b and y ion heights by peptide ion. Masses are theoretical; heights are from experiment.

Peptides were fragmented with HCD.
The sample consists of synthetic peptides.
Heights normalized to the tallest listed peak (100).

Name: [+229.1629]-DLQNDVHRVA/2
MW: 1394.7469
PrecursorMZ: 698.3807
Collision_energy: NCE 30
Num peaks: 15
345.197 46 b1
458.281 16 b2
482.283 11 y4
526.272 11 b7^2
581.352 100 y5
586.340 10 b3
604.323 94 b8^2
653.857 38 b9^2
696.379 7 y6
700.383 8 b4
810.422 9 y7
815.410 94 b5
914.478 22 b6
938.480 11 y8
1051.564 32 y9

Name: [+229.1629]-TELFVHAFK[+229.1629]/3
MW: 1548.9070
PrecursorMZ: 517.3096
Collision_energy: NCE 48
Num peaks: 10
331.218 16 b1
366.224 5 y4^2
376.276 33 y1
460.260 100 b2
523.344 34 y2
573.345 77 b3
594.381 30 y3
720.413 40 b4
731.440 4 y4
819.481 7 b5

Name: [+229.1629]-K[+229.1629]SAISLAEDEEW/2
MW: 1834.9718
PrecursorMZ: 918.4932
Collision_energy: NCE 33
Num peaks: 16
205.097 19 y1
334.140 5 y2
529.852 50 b6^2
565.371 52 b7^2
587.428 9 b1
629.892 38 b8^2
674.460 3 b2
687.406 100 b9^2
745.497 8 b3
751.927 54 b10^2
816.448 44 b11^2
858.581 11 b4
945.613 9 b5
1058.697 8 b6
1129.734 7 b7
1258.777 3 b8

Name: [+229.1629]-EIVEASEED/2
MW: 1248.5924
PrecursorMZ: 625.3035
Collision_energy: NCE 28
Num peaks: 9
134.045 21 y1
263.087 28 y2
359.213 8 b1
472.297 23 b2
571.365 48 b3
700.408 86 b4
771.445 100 b5
858.477 62 b6
987.520 67 b7

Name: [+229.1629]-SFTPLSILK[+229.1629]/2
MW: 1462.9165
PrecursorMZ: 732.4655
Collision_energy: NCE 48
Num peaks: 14
317.202 100 b1
376.276 60 y1
464.271 66 b2
489.360 40 y2
565.318 55 b3
602.444 10 y3
662.371 2 b4
689.476 16 y4
775.455 12 b5
802.560 4 y5
862.487 15 b6
899.613 12 y6
975.571 2 b7
1000.660 1 y7

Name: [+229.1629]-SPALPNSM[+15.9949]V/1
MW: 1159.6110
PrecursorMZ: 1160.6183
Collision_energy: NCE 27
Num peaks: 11
317.202 10 b1
352.154 2 y3
485.292 15 b3
563.249 30 y5
598.376 100 b4
676.333 6 y6
695.429 2 b5
809.472 6 b6
844.423 24 y8
896.504 6 b7
1043.539 6 b8

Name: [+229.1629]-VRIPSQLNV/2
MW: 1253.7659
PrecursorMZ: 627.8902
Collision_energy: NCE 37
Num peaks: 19
118.086 4 y1
232.129 26 y2
329.239 6 b1
345.213 3 y3
348.242 3 b4^2
391.758 13 b5^2
455.787 83 b6^2
473.272 1 y4
485.340 15 b2
512.329 52 b7^2
569.351 100 b8^2
598.424 7 b3
657.357 5 y6
770.441 1 y7
782.509 6 b5
910.567 22 b6
926.542 4 y8
1023.651 9 b7
1137.694 3 b8

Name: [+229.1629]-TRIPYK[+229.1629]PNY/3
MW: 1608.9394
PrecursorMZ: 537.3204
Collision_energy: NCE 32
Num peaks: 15
182.081 22 y1
244.163 44 b2^2
296.124 19 y2
300.705 6 b3^2
393.177 100 y3
430.763 6 b5^2
505.779 8 y6^2
609.392 67 b6^2
640.372 8 y8^2
714.940 8 b8^2
750.435 33 y4
860.519 14 b5
913.498 11 y5
1010.551 33 y6
1123.635 8 y7

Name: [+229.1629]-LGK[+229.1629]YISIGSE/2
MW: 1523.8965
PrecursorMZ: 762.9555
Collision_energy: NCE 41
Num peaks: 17
148.060 29 y1
235.092 20 y2
292.114 7 y3
343.254 39 b1
400.276 15 b2
405.198 2 y4
492.230 1 y5
517.344 73 b5^2
560.860 100 b6^2
617.402 13 b7^2
645.913 13 b8^2
689.429 5 b9^2
757.534 10 b3
920.597 12 b4
1033.681 5 b5
1120.713 4 b6
1182.657 4 y9

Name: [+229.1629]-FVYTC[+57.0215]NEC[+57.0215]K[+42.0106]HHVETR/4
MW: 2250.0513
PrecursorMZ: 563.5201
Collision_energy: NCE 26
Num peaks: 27
175.119 5 y1
276.167 17 y2
321.172 5 y5^2
370.182 3 y8^3
377.239 10 b1
389.701 7 y6^2
405.209 8 y3
451.211 14 y10^3
474.754 10 y7^2
476.307 87 b2
504.278 8 y4
504.554 23 y11^3
538.237 14 y12^3
554.769 87 y8^2
592.591 3 y13^3
619.291 39 y9^2
639.370 87 b3
641.337 13 y5
659.305 4 b13^3
676.312 100 y10^2
740.418 38 b4
756.328 59 y11^2
778.395 8 y6
806.851 27 y12^2
900.449 7 b5
1014.492 2 b6
1143.534 2 b7

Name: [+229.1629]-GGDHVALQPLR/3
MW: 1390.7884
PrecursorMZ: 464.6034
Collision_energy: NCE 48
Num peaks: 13
175.119 16 y1
287.192 3 b1
288.203 2 y2
298.653 14 b4^2
344.213 6 b2
348.187 2 b5^2
383.706 2 b6^2
385.256 9 y3
459.240 100 b3
513.314 2 y4
596.299 13 b4
626.398 3 y5
697.436 7 y6

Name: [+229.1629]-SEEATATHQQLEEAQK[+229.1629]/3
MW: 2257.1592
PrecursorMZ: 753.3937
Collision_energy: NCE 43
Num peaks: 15
317.202 19 b1
376.276 94 y1
446.245 37 b2
504.334 46 y2
575.287 70 b3
575.371 65 y3
592.791 35 b9^2
646.325 75 b4
656.820 40 b10^2
704.414 33 y4
747.372 79 b5
818.409 100 b6
833.457 48 y5
919.457 91 b7
946.541 48 y6